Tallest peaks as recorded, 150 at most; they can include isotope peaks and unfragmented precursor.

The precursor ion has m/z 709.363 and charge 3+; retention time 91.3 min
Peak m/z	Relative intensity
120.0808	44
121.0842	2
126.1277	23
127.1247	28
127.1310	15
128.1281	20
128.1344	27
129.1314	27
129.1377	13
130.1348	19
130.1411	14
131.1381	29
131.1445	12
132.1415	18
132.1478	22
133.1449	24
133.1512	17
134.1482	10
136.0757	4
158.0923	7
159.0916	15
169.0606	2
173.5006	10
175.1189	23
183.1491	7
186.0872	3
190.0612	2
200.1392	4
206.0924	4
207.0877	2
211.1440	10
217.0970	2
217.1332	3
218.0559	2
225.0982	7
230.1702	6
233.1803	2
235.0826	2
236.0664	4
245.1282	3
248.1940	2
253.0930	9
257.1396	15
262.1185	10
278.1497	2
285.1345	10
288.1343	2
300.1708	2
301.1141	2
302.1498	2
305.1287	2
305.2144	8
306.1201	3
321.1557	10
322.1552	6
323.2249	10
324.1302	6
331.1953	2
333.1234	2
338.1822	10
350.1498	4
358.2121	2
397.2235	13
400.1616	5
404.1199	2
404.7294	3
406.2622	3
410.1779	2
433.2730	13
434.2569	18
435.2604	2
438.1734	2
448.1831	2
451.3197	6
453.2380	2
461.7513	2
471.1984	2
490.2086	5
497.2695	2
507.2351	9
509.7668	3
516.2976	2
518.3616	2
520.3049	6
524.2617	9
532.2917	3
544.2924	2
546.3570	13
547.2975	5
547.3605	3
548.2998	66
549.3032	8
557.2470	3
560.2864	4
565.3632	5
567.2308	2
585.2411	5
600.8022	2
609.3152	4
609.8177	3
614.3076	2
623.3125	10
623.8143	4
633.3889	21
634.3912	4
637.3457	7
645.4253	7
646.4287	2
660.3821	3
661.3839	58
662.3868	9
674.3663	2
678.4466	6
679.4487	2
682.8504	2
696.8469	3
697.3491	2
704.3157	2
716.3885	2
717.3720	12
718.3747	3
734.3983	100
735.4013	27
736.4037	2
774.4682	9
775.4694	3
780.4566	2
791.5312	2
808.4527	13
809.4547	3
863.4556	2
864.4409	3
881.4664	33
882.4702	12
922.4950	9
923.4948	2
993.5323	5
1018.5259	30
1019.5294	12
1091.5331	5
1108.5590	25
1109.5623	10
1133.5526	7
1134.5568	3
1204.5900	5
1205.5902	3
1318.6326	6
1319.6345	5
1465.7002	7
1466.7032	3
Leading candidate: [TMTpro]-ENIFNADHFPLWYR
Reliability: 0.99
Could also be: none found
Mods: a TMTpro tag on the N-terminus | Elemental formula: C95[13C]7H141N23[15N]2O25 | Calculated monoisotopic mass: 2125.0706 Da | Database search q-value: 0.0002 | Protein's organism: Rattus norvegicus | Observed mass: 2125.067 Da | Stretches of unproven order: none
Fragment ions: y5 = 734.3983; b2 = 548.2998; b3 = 661.3839; imm(F) = 120.0808; y6 = 881.4664; y7 = 1018.5259; reporter ion = 131.1381; reporter ion = 127.1247; reporter ion = 128.1344; reporter ion = 129.1314; y5 M+1 = 735.4013; b7 = 1108.5590; reporter ion = 133.1449; y1 = 175.1189; reporter ion = 126.1277; reporter ion = 132.1478; a3 = 633.3889; reporter ion = 128.1281; reporter ion = 130.1348; reporter ion = 132.1415; b1 = 434.2569; reporter ion = 133.1512; reporter ion = 127.1310; imm(W) = 159.0916; internal HF-CO = 257.1396; reporter ion = 130.1411; internal PLW = 397.2235; reporter ion = 129.1377; b4 = 808.4527; y5-NH3 = 717.3720; y7 M+1 = 1019.5294; reporter ion = 131.1445; y6 M+1 = 882.4702; b8++ = 623.3125; y2 = 338.1822; internal HF = 285.1345; internal PL = 211.1440; b7 M+1 = 1109.5623; reporter ion = 134.1482; y2-NH3 = 321.1557; internal FN = 262.1185; b3 M+1 = 662.3868; y3-NH3 = 507.2351; y3 = 524.2617; internal DH = 253.0930; b5 = 922.4950; b2 M+1 = 549.3032; whole tag = 305.2144; y1-NH3 = 158.0923; internal PL-CO = 183.1491; y8 = 1133.5526; y4 = 637.3457; internal DH-CO = 225.0982; y11 = 1465.7002; y10 = 1318.6326; a2 = 520.3049; internal ADH = 324.1302; internal WY-CO = 322.1552; b7-NH3 = 1091.5331; b6 = 993.5323; y10 M+1 = 1319.6345; y9 = 1204.5900; internal DHF = 400.1616; imm(Y) = 136.0757; internal WY = 350.1498; internal PLWY = 560.2864; b8++ M+1 = 623.8143; a3 M+1 = 634.3912; a1 = 406.2622; b4 M+1 = 809.4547; y6-NH3 = 864.4409; internal FP-CO = 217.1332; y5-NH3 M+1 = 718.3747; y11 M+1 = 1466.7032; internal FP = 245.1282; y8 M+1 = 1134.5568; y9 M+1 = 1205.5902; b9++ = 696.8469; y7++ = 509.7668; internal NA = 186.0872; internal LW = 300.1708; a4 = 780.4566; internal NAD = 301.1141; internal NADH = 438.1734; imm(F) M+1 = 121.0842; internal FPL = 358.2121; b9++ M+1 = 697.3491; b5 M+1 = 923.4948; internal ADHF = 471.1984; b1 M+1 = 435.2604; internal FNAD = 448.1831; y5 M+2 = 736.4037; b8-H2O++ = 614.3076; internal FPLW = 544.2924

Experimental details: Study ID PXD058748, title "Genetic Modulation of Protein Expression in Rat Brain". The sample was prepared from Rattus norvegicus. Recorded for this sample: material: whole brain. The proteins were cleaved with trypsin. Note that the data were acquired on Orbitrap Fusion with HCD fragmentation.